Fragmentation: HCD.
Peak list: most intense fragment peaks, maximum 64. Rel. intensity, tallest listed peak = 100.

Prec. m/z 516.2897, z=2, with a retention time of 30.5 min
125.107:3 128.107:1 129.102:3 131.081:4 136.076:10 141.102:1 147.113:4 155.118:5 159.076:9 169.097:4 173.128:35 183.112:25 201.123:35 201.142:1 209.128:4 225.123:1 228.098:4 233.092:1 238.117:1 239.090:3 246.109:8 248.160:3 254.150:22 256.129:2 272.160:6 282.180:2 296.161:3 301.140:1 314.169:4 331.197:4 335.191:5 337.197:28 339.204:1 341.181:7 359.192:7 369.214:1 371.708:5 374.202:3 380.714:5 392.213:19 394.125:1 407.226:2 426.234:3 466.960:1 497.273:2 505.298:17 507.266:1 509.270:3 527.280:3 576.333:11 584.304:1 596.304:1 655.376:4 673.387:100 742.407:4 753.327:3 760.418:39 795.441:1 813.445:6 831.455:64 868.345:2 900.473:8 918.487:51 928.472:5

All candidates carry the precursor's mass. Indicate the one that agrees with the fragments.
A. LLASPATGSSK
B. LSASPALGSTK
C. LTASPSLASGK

Answer: B

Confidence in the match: 0.99
Peaks accounted for: {"y7": 673.387, "y9": 831.455, "y10": 918.487, "y8": 760.418, "b2": 201.123, "a2": 173.128, "y7++": 337.197, "b2-H2O": 183.112, "b3-H2O": 254.150, "y4": 392.213, "y5": 505.298, "y6": 576.333, "int SA": 159.076, "y10-H2O": 900.473, "int SAS": 246.109, "b4": 359.192, "b4-H2O": 341.181, "y9-H2O": 813.445, "b3": 272.160, "y3": 335.191, "y8-H2O++": 371.708, "y8++": 380.714, "y7-H2O": 655.376, "int SA-CO": 131.081, "int SAS-H2O": 228.098, "int PA": 169.097, "y1": 147.113, "y8-H2O": 742.407, "a4": 331.197, "y1-H2O": 129.102, "y2": 248.160, "int PALGS": 426.234, "b6-H2O": 509.270, "b6": 527.280, "y4-H2O": 374.202, "int PAL": 282.180, "y9-H2O++": 407.226, "int ASP": 256.129, "int PALG": 339.204, "int SPAL": 369.214, "int ASP-H2O": 238.117, "int PA-CO": 141.102}